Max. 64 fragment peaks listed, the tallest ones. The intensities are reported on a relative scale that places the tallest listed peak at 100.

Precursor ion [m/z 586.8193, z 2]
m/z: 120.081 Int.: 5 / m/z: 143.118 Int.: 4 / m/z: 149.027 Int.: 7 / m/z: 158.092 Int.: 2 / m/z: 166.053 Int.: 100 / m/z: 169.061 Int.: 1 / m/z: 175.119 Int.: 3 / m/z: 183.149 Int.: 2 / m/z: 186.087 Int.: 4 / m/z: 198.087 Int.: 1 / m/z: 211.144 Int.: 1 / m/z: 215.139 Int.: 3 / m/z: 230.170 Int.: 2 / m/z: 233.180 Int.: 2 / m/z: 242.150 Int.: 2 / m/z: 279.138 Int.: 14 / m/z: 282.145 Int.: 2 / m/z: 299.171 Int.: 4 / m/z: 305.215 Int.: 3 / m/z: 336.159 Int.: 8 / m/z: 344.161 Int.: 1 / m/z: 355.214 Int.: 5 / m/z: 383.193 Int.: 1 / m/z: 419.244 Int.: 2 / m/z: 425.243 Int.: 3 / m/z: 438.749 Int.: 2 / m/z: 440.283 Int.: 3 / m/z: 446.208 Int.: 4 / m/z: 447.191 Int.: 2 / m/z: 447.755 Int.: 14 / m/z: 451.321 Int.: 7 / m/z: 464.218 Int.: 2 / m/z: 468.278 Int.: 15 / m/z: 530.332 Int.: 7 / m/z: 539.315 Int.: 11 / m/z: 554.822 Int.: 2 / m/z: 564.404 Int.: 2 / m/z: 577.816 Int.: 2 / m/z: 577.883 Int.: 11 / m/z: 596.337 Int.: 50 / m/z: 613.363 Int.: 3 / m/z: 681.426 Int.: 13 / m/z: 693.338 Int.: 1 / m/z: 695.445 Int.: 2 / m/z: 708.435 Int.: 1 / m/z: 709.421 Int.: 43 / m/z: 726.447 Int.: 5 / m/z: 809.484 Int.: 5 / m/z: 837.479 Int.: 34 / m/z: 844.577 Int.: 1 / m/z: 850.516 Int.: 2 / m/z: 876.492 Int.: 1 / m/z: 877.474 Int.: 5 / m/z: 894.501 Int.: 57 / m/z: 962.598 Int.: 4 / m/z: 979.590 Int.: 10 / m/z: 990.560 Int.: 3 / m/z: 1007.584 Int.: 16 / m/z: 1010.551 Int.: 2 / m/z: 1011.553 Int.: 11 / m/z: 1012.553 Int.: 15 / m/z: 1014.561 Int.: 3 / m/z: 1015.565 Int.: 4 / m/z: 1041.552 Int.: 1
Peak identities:
| m/z | ion |
|---|---|
| 166.053 | y1 |
| 279.138 | y2 |
| 336.159 | y3 |
| 464.218 | y4 |
| 468.278 | b1 |
| 539.315 | b2 |
| 596.337 | b3 |
| 709.421 | b4 |
| 837.479 | b5 |
| 894.501 | b6 |
| 1007.584 | b7 |
| 215.139 | y2-CH4SO |
| 446.208 | y4-H2O |
| 447.191 | y4-NH3 |
| 876.492 | b6-H2O |
| 877.474 | b6-NH3 |
| 990.560 | b7-NH3 |
| 440.283 | a1 |
| 681.426 | a4 |
| 809.484 | a5 |
| 979.590 | a7 |
| 554.822 | precursor-CH4SO(2+) |
| 577.816 | precursor-H2O(2+) |
| 158.092 | int(QG-CO) |
| 186.087 | int(QG) |
| 242.150 | int(LQ) |
| 299.171 | int(GLQ) |
| 305.215 | whole tag |
Call: [+304.2071]-YAGLQGLM[+15.9949]
Reliability: 99%
Lower-ranked matches: nothing close
Explained intensity: 75%; Backbone bonds with an ion: 7 of 7; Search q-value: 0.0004; Taxon: Mus musculus; Observed mass: 1171.624 Da; Cleavage: one end was not made by the enzyme; Order taken from the database: none

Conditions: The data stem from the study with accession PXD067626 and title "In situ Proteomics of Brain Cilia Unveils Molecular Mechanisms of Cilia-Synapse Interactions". The sample was obtained from Mus musculus. Sample details: extract: streptavidin-enriched biotinylated proteins; fraction: fraction 7. The proteins had been digested by trypsin. The fragments were produced by HCD.